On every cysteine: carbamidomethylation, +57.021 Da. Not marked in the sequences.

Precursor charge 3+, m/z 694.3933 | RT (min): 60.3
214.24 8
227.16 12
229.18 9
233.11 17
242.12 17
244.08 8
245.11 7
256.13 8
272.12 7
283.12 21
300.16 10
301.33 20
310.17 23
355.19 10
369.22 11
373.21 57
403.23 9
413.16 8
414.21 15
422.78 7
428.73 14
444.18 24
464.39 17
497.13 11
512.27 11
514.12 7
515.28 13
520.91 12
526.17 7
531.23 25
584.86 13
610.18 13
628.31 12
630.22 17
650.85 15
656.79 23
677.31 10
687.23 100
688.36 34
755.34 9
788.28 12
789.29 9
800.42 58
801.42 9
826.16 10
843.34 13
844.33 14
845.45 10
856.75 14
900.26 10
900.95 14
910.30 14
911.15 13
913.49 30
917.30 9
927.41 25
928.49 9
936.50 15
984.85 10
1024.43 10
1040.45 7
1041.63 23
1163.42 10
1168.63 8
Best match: ATQITLNNALQLIGVSAPEK
Est. probability: 99%
Molecular formula: C91H157N25O30
Monoisotopic mass: 2080.1528 Da
Precursor mass error: +2.5 ppm
Matched intensity: 52%
Bond coverage: 12 of 19
Protein match: Arginine--tRNA ligase (argS, P46906)
Taxon: Bacillus subtilis
Neutral mass: 2080.158 Da
Order taken from the database: A1-I4, N7-A9, P18-K20
Peak assignments: 373.21: y_3; 444.18: y_4; 531.23: y_5; 630.22: y_6; 687.23: y_7; 800.42: y_8; 913.49: y_9; 1041.63: y_10; 414.21: b_4; 515.28: b_5; 628.31: b_6; 927.41: b_9; 1040.45: b_10; 520.91: b_10++; 1168.63: b_11; 584.86: b_11++; 355.19: y_3-H2O; 514.12: y_5-NH3; 283.12: b_3-H2O; 688.36: y_7 isotope; 801.42: y_8 isotope; 928.49: b_9 isotope

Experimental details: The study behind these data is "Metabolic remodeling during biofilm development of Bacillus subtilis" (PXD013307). Organism(s): Bacillus subtilis subsp. subtilis NCIB 3610 = ATCC 6051 = DSM 10. The sample: strain: NCIB 3610; material: pellicle biofilm cells; time: 32 h. Protease: trypsin. How were the ions fragmented? By HCD. Fragment tolerance: 0.5 m/z.